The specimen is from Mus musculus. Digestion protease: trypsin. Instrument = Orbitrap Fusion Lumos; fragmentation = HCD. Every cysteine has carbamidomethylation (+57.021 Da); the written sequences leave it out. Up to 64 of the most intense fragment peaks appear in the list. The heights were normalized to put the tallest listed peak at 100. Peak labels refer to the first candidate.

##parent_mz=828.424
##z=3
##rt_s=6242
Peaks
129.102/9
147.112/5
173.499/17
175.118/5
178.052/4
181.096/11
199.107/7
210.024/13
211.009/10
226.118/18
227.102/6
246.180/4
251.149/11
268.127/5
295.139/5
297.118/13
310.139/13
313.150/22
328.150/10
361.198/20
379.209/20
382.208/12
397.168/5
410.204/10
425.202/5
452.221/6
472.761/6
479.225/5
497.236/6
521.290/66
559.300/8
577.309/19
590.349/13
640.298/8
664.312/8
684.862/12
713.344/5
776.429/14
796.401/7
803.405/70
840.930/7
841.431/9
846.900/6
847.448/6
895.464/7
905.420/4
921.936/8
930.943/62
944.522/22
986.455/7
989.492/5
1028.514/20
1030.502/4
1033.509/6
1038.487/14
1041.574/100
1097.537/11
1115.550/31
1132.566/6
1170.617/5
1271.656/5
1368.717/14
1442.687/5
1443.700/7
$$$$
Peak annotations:
y1: 147.11
y2: 246.18
y6: 590.35
y7: 776.43
y9: 944.52
y9 2+: 472.76
y10: 1041.57
y10 2+: 521.29
y11: 1170.62
y12: 1271.66
y13: 1368.72
y13 2+: 684.86
y16 2+: 840.93
b2: 251.15
b3: 379.21
b5: 577.31
b7: 803.41
b9: 1028.51
b10: 1115.55
b13: 1442.69
y1-H2O: 129.10
b3-H2O: 361.20
b5-H2O: 559.30
b10-H2O: 1097.54
b13-NH3 2+: 713.34
int(PT-H2O): 181.10
int(PT): 199.11
int(QP): 226.12
int(PE): 227.10
int(PQS-H2O): 295.14
int(TPE-H2O): 310.14
int(PQS): 313.15
int(TPE): 328.15
int(PQSP): 410.20
int(PTPE): 425.20
y16 2+ M+1: 841.43
b13 M+1: 1443.70
Top candidate: HLQPTPEPQSPTEPPAWGSSIVK
Match probability: 0.99
Modified residues: none
Chemical formula: C112H171N29O35
Calculated mass: 2482.2492 Da
Cleavages seen: 14 of 22
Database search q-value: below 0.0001
Source protein: DENN domain-containing protein 4C (Dennd4c, A6H8H2)
Species: Mus musculus
Precursor neutral mass: 2482.250 Da
Order taken from the database: H1-L2, P4-T5, P6-E7, P8-Q9, P15-A16, G18-I21